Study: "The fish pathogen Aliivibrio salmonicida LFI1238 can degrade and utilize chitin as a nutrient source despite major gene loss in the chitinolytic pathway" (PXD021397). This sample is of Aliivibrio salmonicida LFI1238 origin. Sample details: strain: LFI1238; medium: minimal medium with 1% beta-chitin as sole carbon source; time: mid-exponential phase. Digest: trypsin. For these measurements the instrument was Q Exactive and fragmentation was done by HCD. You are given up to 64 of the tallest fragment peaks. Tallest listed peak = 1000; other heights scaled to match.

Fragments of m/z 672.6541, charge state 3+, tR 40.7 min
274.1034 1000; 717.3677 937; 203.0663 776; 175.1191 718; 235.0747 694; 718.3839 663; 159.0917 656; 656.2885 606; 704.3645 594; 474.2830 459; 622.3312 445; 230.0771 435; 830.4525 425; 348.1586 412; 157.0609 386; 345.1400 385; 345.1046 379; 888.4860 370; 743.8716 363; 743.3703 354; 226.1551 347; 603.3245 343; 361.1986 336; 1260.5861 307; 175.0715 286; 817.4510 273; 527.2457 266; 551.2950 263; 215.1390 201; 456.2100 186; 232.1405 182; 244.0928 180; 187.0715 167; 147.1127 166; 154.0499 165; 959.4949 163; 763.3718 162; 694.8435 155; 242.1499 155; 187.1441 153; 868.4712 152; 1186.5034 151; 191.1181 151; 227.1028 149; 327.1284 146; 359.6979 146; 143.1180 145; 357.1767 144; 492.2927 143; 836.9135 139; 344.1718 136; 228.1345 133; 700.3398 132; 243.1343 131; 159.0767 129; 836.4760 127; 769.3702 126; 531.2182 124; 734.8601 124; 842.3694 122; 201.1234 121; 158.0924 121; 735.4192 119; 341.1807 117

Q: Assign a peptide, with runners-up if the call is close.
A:
#1 SDAAWPKDDAELNELWR (0.99)

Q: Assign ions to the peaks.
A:
ion	m/z
y1	175.1191
y2	361.1986
y3	474.2830
y4	603.3245
y5	717.3677
y6	830.4525
y7	959.4949
y10	1260.5861
y11(2+)	694.8435
y12(2+)	743.3703
b2	203.0663
b3	274.1034
b4	345.1400
b5	531.2182
b11	1186.5034
y1-NH3	158.0924
y2-NH3	344.1718
y5-NH3	700.3398
y12-NH3(2+)	734.8601
b4-H2O	327.1284
a2	175.0715
internal DA-CO	159.0767
internal DA	187.0715
internal EL-CO	215.1390
internal PK	226.1551
internal LN	228.1345
internal EL	243.1343
internal NE	244.0928
internal PKD	341.1807
internal ELN	357.1767
internal PKDD	456.2100
internal PKDDA	527.2457
internal PKDDAE	656.2885
imm. W	159.0917
y12(2+) 13C	743.8716

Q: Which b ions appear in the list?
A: b2, b3, b4, b5 and b11.

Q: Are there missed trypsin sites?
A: It contains 1, located after K7.

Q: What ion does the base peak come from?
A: The peak at m/z 274.1034 is b3: the first 3 residues (SDA), charge 1+.

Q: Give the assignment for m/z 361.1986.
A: Peak m/z 361.1986 -> y2: the last 2 residues (WR), charge 1+.